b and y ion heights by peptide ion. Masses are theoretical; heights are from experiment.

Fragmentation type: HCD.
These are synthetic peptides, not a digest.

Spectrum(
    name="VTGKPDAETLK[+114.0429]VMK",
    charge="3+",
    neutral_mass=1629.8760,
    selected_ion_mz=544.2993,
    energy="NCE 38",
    peakList=[
    (147.113, 74, "y1"),
    (201.123, 51, "b2"),
    (242.150, 8, "b5²⁺"),
    (258.145, 9, "b3"),
    (278.153, 64, "y2"),
    (377.222, 51, "y3"),
    (483.293, 5, "b5"),
    (517.289, 5, "y8²⁺"),
    (619.360, 100, "y4"),
    (623.329, 35, "y10²⁺"),
    (669.357, 13, "b7"),
    (687.376, 14, "y11²⁺"),
    (732.444, 50, "y5"),
    (766.411, 11, "y13²⁺"),
    (798.399, 16, "b8"),
    (833.491, 48, "y6"),
    (899.447, 13, "b9"),
    (962.534, 20, "y7"),
    (1033.571, 29, "y8"),
    (1148.598, 25, "y9"),
    (1245.651, 89, "y10")
]
)

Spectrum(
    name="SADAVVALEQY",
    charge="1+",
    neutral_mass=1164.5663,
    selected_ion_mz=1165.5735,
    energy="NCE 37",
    peakList=[
    (159.076, 23, "b2"),
    (182.081, 8, "y1"),
    (274.103, 86, "b3"),
    (310.140, 4, "y2"),
    (345.140, 100, "b4"),
    (444.209, 52, "b5"),
    (543.277, 11, "b6"),
    (614.314, 5, "b7")
]
)

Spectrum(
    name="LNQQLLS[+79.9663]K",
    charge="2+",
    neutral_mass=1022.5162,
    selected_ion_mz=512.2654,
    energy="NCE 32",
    peakList=[
    (147.113, 18, "y1"),
    (228.134, 100, "b2"),
    (314.111, 30, "y2"),
    (356.193, 31, "b3"),
    (427.195, 8, "y3"),
    (484.251, 30, "b4"),
    (540.279, 20, "y4"),
    (597.336, 15, "b5"),
    (910.439, 25, "y7")
]
)

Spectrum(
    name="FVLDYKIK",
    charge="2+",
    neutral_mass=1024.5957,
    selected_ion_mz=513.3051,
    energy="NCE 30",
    peakList=[
    (147.113, 13, "y1"),
    (247.144, 46, "b2"),
    (260.197, 6, "y2"),
    (360.228, 1, "b3"),
    (388.292, 7, "y3"),
    (390.237, 8, "y6²⁺"),
    (439.771, 3, "y7²⁺"),
    (475.255, 2, "b4"),
    (551.355, 25, "y4"),
    (666.382, 29, "y5"),
    (779.466, 100, "y6"),
    (878.535, 11, "y7")
]
)

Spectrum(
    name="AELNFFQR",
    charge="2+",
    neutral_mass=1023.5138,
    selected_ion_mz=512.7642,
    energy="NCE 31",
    peakList=[
    (175.119, 15, "y1"),
    (201.087, 69, "b2"),
    (299.161, 1, "y4²⁺"),
    (303.178, 15, "y2"),
    (314.171, 6, "b3"),
    (412.724, 1, "y6²⁺"),
    (428.214, 2, "b4"),
    (450.246, 39, "y3"),
    (477.246, 3, "y7²⁺"),
    (575.282, 2, "b5"),
    (597.314, 55, "y4"),
    (711.357, 100, "y5"),
    (824.441, 98, "y6"),
    (953.484, 6, "y7")
]
)

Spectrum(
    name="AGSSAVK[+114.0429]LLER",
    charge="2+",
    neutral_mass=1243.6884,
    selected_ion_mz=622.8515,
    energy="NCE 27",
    peakList=[
    (129.066, 6, "b2"),
    (175.119, 28, "y1"),
    (216.098, 12, "b3"),
    (303.130, 7, "b4"),
    (304.162, 29, "y2"),
    (374.167, 21, "b5"),
    (386.737, 4, "y5²⁺"),
    (417.246, 31, "y3"),
    (436.272, 10, "y6²⁺"),
    (471.790, 13, "y7²⁺"),
    (473.235, 16, "b6"),
    (515.306, 27, "y8²⁺"),
    (530.330, 60, "y4"),
    (558.822, 31, "y9²⁺"),
    (587.333, 19, "y10²⁺"),
    (715.373, 17, "b7"),
    (772.468, 100, "y5"),
    (828.457, 6, "b8"),
    (871.536, 81, "y6"),
    (941.541, 11, "b9"),
    (942.573, 50, "y7"),
    (1029.605, 18, "y8"),
    (1070.584, 8, "b10"),
    (1116.637, 4, "y9")
]
)

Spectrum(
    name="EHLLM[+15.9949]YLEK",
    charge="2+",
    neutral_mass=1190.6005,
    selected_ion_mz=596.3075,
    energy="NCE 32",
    peakList=[
    (147.113, 32, "y1"),
    (267.109, 100, "b2"),
    (276.155, 24, "y2"),
    (320.660, 3, "b5²⁺"),
    (380.193, 43, "b3"),
    (389.239, 14, "y3"),
    (493.277, 6, "b4"),
    (531.786, 34, "y8²⁺"),
    (552.303, 22, "y4"),
    (640.312, 10, "b5"),
    (699.338, 23, "y5"),
    (803.376, 13, "b6"),
    (812.422, 44, "y6"),
    (916.460, 6, "b7"),
    (925.506, 49, "y7"),
    (1045.502, 3, "b8")
]
)

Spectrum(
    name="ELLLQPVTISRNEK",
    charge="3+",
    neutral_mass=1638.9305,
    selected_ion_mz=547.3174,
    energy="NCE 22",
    peakList=[
    (243.134, 10, "b2"),
    (356.218, 3, "b3"),
    (424.235, 2, "y7²⁺"),
    (522.296, 100, "y9²⁺"),
    (586.325, 64, "y10²⁺"),
    (642.867, 57, "y11²⁺"),
    (699.409, 43, "y12²⁺"),
    (755.951, 1, "y13²⁺"),
    (847.463, 2, "y7"),
    (1043.584, 3, "y9")
]
)

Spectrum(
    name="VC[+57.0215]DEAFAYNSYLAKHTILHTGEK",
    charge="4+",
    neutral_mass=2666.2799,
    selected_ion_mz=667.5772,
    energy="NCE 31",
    peakList=[
    (147.113, 17, "y1"),
    (260.106, 32, "b2"),
    (333.177, 6, "y3"),
    (375.133, 8, "b3"),
    (434.225, 31, "y4"),
    (518.283, 8, "y9²⁺"),
    (571.283, 27, "y5"),
    (575.213, 21, "b5"),
    (617.849, 20, "y11²⁺"),
    (625.664, 7, "y16³⁺"),
    (649.343, 8, "y17³⁺"),
    (674.391, 36, "y12²⁺"),
    (684.367, 23, "y6"),
    (722.044, 6, "y19³⁺"),
    (722.281, 15, "b6"),
    (755.922, 37, "y13²⁺"),
    (793.319, 19, "b7"),
    (797.452, 9, "y7"),
    (799.438, 53, "y14²⁺"),
    (856.460, 96, "y15²⁺"),
    (898.499, 22, "y8"),
    (937.992, 93, "y16²⁺"),
    (973.510, 100, "y17²⁺"),
    (1035.558, 45, "y9"),
    (1047.044, 43, "y18²⁺"),
    (1082.563, 36, "y19²⁺"),
    (1234.690, 7, "y11"),
    (1347.774, 7, "y12")
]
)

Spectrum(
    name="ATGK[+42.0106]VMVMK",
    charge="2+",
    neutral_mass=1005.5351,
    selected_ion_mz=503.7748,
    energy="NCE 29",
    peakList=[
    (147.113, 42, "y1"),
    (173.092, 24, "b2"),
    (278.153, 29, "y2"),
    (377.222, 20, "y3"),
    (389.222, 10, "y6²⁺"),
    (400.219, 10, "b4"),
    (417.732, 11, "y7²⁺"),
    (468.256, 25, "y8²⁺"),
    (499.287, 3, "b5"),
    (508.262, 29, "y4"),
    (607.331, 53, "y5"),
    (777.436, 14, "y6"),
    (834.458, 100, "y7"),
    (935.505, 5, "y8")
]
)

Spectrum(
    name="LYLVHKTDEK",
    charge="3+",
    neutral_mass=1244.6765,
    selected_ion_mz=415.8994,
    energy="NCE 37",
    peakList=[
    (147.113, 61, "y1"),
    (276.155, 96, "y2"),
    (277.155, 100, "b2"),
    (379.196, 70, "y6²⁺"),
    (391.182, 22, "y3"),
    (428.730, 17, "y7²⁺"),
    (485.272, 13, "y8²⁺"),
    (492.230, 100, "y4"),
    (620.325, 87, "y5"),
    (757.384, 70, "y6"),
    (856.452, 30, "y7")
]
)

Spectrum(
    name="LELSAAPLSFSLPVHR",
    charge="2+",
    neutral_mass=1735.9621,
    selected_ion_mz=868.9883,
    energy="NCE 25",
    peakList=[
    (175.119, 3, "y1"),
    (243.134, 10, "b2"),
    (312.178, 2, "y2"),
    (356.218, 4, "b3"),
    (443.250, 3, "b4"),
    (508.299, 15, "y4"),
    (514.287, 5, "b5"),
    (576.830, 13, "y10²⁺"),
    (585.324, 14, "b6"),
    (612.348, 6, "y11²⁺"),
    (621.383, 3, "y5"),
    (647.867, 3, "y12²⁺"),
    (691.383, 7, "y13²⁺"),
    (708.415, 7, "y6"),
    (747.925, 14, "y14²⁺"),
    (795.461, 1, "b8"),
    (812.446, 1, "y15²⁺"),
    (855.484, 6, "y7"),
    (942.516, 8, "y8"),
    (1029.562, 1, "b10"),
    (1055.600, 2, "y9"),
    (1116.594, 1, "b11"),
    (1152.652, 100, "y10"),
    (1223.690, 18, "y11"),
    (1229.678, 2, "b12"),
    (1294.727, 8, "y12"),
    (1381.759, 7, "y13"),
    (1494.843, 1, "y14"),
    (1562.858, 2, "b15")
]
)